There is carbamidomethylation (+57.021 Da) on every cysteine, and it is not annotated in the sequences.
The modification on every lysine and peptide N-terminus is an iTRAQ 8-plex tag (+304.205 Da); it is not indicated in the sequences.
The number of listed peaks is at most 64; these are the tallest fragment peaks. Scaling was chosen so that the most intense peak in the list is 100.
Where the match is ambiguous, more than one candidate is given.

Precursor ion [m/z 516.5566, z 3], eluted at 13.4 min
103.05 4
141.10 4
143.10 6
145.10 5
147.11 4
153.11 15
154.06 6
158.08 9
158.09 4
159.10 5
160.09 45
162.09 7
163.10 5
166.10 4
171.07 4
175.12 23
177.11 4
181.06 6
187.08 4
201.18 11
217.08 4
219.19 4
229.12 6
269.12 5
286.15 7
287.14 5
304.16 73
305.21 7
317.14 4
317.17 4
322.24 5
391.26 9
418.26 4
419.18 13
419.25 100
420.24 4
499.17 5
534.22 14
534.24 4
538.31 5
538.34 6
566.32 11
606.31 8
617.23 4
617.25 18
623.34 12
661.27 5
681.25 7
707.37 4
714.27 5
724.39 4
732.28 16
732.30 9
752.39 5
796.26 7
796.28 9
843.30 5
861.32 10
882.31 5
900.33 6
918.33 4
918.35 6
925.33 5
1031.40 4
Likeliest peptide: NFGEDM(+15.99)DDER
Est. probability: 99%
Modified residues: oxidation on M6
Monoisotopic mass: 1546.6513 Da
Mass error: -2.1 ppm
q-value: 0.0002
Taxon: Mus musculus
Neutral mass: 1546.648 Da
Order not shown by the fragments: none
Peak assignments: y1+ (175.12) | y2+ (304.16) | y3+ (419.18) | y4+ (534.22) | y5+ (681.25) | y6+ (796.28) | y7+ (925.33) | b1+ (419.25) | b2+ (566.32) | b3+ (623.34) | b4+ (752.39) | y1-NH3+ (158.09) | y2-H2O+ (286.15) | y5-CH4SO+ (617.25) | y6-CH4SO+ (732.28) | y8-CH4SO+ (918.35) | b3-NH3+ (606.31) | a1+ (391.26) | a2+ (538.34) | intact tag (305.21)

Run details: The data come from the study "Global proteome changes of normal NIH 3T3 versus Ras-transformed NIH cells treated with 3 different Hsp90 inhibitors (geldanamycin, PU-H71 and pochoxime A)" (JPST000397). Origin (species): Mus musculus. Cell pellets after 24 h inhibitor or DMSO treatment; tryptic digestion, iTRAQ 8-plex labelling, peptide fractionation, LC-MS/MS on TripleTOF 5600, quantification with ProteinPilot. Sample conditions: material: cultured fibroblast cells; time: 24 h treatment; medium: DMEM with 10% fetal bovine serum; mixed in run: normal NIH-3T3 and Ras-transformed NIH-3T3 cells treated with vehicle (DMSO), geldanamycin, PU-H71 or pochoxime A. Digestion: trypsin. The instrument used was TripleTOF 5600.